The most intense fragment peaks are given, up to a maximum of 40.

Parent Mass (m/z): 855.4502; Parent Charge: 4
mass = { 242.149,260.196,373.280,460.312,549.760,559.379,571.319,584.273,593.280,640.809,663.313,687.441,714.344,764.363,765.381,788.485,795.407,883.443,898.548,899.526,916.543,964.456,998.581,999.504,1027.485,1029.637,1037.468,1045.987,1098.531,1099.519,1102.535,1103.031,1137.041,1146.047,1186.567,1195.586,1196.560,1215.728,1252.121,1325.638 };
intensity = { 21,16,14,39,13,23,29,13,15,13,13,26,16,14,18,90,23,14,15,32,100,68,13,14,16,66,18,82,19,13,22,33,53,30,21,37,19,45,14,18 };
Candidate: KHLQEEFDASLEEKDQYISVLQTQVSLLK
Confidence: very high
Other contenders: none
Mods: none; Molecular formula: C152H244N38O51; Bonds covered: 17 of 28; Protein: Golgin subfamily A member 4 (GOLGA4, Q13439); Protein positions: 204-232; Measured neutral mass: 3417.772 Da; Stretches of unproven order: K1-E6, F7-D8, L11-E12, E13-Q16, L28-K29
Annotation: int. LQ 242.15, y2 260.20, y3 373.28, y4 460.31, b9²⁺ 549.76, y5 559.38, b10-H2O²⁺ 584.27, b10²⁺ 593.28, b11-H2O²⁺ 640.81, y6 687.44, b12²⁺ 714.34, b19³⁺ 764.36, b6 765.38, y7 788.49, y8-H2O 898.55, y8-NH3 899.53, y8 916.54, b16²⁺ 964.46, b8 1027.49, y9 1029.64, b17-NH3²⁺ 1037.47, b17²⁺ 1045.99, b9 1098.53, b18²⁺ 1102.54, b18²⁺+i 1103.03, b19-H2O²⁺ 1137.04, b19²⁺ 1146.05, b20-H2O²⁺ 1186.57, b20²⁺ 1195.59, y11 1215.73, b21²⁺ 1252.12

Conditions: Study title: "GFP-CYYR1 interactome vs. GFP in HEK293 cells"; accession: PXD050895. Sample origin: Homo sapiens. Sample conditions: strain: HEK293; material: cell lysate; extract: GFP-Trap affinity pull-down. Proteins were digested with trypsin. Instrument = Q Exactive HF-X; fragmentation = HCD.